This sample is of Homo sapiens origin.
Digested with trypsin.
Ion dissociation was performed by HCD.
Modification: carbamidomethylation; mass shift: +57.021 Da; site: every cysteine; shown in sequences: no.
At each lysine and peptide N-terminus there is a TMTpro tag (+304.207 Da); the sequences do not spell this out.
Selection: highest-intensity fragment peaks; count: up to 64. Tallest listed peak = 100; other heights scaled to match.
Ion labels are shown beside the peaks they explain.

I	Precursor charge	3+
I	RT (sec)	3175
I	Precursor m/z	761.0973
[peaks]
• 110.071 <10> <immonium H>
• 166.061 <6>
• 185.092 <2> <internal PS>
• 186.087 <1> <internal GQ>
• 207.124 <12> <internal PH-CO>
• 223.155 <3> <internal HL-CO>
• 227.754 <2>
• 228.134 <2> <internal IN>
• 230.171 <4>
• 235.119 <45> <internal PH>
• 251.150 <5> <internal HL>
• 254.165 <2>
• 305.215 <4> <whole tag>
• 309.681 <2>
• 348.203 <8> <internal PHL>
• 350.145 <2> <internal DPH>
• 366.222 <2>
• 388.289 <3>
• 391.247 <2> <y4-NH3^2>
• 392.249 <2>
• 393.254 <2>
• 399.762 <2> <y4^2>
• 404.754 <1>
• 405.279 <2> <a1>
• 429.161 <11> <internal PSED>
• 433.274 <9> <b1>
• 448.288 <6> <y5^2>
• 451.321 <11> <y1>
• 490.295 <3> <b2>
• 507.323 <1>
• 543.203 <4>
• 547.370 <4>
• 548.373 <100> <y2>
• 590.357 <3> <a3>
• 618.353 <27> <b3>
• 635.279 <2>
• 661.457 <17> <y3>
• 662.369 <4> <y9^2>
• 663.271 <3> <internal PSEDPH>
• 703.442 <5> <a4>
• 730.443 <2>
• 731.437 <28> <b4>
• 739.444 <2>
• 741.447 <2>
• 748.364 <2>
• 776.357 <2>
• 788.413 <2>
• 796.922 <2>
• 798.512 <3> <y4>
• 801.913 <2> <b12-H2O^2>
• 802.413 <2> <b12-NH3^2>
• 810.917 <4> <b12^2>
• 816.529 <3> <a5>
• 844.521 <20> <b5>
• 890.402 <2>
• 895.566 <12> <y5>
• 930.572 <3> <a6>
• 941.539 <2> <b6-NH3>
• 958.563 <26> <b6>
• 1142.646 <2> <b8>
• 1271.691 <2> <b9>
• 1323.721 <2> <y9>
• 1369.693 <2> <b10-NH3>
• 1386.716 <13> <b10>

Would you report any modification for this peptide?
The answer is no.

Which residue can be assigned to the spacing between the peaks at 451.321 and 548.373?
Measured gap 97.052 versus residue mass 97.053: a match to proline (P).

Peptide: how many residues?
15 residues in total.

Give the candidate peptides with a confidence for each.
- QGQIINPSEDPHLPK - confident, 99%

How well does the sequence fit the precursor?
With a calculated m/z of 761.0981, the error comes to -1.0 ppm.